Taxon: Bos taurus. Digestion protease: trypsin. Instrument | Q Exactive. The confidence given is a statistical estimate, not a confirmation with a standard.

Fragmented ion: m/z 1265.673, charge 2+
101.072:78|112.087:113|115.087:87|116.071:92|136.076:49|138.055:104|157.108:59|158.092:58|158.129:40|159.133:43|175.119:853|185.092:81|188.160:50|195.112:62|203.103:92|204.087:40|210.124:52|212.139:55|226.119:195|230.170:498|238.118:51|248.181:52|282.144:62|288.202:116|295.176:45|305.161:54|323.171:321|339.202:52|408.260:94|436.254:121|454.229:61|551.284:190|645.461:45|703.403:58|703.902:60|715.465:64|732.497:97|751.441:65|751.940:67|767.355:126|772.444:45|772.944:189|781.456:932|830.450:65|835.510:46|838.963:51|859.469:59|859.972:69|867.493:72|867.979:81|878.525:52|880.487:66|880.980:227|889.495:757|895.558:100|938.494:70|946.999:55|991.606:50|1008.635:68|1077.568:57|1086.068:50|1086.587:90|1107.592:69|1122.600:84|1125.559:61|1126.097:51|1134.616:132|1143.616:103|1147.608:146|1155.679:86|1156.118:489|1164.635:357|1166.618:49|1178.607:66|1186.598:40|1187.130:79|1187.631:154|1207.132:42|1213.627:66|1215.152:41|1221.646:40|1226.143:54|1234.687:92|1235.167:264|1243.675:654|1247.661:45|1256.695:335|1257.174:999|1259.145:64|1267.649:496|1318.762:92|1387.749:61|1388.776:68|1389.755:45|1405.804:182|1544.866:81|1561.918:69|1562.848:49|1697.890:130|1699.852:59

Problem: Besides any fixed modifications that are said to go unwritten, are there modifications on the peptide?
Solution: Yes - a TMT 6/10/11-plex tag on K17.

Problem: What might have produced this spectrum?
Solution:
  TTPPQLDTDRSYFLYSK(tmt)LR: near certain

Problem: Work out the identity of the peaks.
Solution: 175.12 -> y1 | 288.20 -> y2 | 645.46 -> y3 | 732.50 -> y4 | 895.56 -> y5 | 1008.64 -> y6 | 1318.76 -> y8 | 1405.80 -> y9 | 703.40 -> y9^2+ | 1561.92 -> y10 | 781.46 -> y10^2+ | 838.96 -> y11^2+ | 889.50 -> y12^2+ | 947.00 -> y13^2+ | 1164.64 -> y17^2+ | 1215.15 -> y18^2+ | 203.10 -> b2 | 1125.56 -> b10 | 1178.61 -> b18^2+ | 157.11 -> y1-H2O | 158.09 -> y1-NH3 | 715.47 -> y4-NH3 | 878.53 -> y5-NH3 | 991.61 -> y6-NH3 | 1388.78 -> y9-NH3 | 1544.87 -> y10-NH3 | 772.44 -> y10-H2O^2+ | 772.94 -> y10-NH3^2+ | 830.45 -> y11-NH3^2+ | 880.49 -> y12-H2O^2+ | 880.98 -> y12-NH3^2+ | 938.49 -> y13-NH3^2+ | 1107.59 -> y16-NH3^2+ | 1156.12 -> y17-NH3^2+ | 185.09 -> b2-H2O | 282.14 -> b3-H2O | 1256.70 -> precursor-H2O^2+ | 1257.17 -> precursor-NH3^2+ | 195.11 -> int. PP | 226.12 -> int. PQ | 323.17 -> int. PPQ | 339.20 -> int. PQL | 436.25 -> int. PPQL | 454.23 -> int. PQLD | 551.28 -> int. PPQLD | 101.07 -> imm. Q | 112.09 -> imm. R-NH3 | 136.08 -> imm. Y | 230.17 -> whole tag | 703.90 -> y9^2+ isotope

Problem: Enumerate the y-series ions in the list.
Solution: y1, y2, y3, y4, y5, y6, y8, y9, y10, y11, y12, y13, y17 and y18.

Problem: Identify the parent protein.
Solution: Ig-like domain-containing protein (A0AAA9T0J6), residues 240 to 258 (not unique: other genes encoding it, 1).

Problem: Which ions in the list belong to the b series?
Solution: b2, b10 and b18.